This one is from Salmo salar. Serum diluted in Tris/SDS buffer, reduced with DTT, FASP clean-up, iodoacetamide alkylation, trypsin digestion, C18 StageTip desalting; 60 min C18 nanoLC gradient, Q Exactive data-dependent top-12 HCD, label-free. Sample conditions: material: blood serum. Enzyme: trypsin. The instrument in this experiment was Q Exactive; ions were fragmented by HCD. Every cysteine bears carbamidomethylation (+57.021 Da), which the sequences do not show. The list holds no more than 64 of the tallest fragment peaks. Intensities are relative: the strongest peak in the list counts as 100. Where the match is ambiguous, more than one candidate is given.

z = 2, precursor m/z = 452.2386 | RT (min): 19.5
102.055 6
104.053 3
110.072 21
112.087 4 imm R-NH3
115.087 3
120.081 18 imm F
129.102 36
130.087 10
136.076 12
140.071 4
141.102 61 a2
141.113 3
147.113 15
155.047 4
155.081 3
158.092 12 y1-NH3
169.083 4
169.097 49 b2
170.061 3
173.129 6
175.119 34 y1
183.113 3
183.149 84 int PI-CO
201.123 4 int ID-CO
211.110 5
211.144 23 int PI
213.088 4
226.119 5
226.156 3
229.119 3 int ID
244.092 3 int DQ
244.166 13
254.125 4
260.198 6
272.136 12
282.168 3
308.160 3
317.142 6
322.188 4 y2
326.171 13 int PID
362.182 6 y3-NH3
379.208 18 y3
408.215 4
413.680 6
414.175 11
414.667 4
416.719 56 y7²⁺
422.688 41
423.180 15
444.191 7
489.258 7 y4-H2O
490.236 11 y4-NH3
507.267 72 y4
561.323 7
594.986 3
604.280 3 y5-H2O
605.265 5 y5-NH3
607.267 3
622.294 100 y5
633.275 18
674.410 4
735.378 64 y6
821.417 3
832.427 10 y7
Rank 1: APIDQGFR
Confidence: very strong, 99%
Runners-up: n/a
Modifications: none | Calculated mass: 902.4610 Da | Intensity explained: 67% | Taxon: Salmo salar | Order not shown by the fragments: none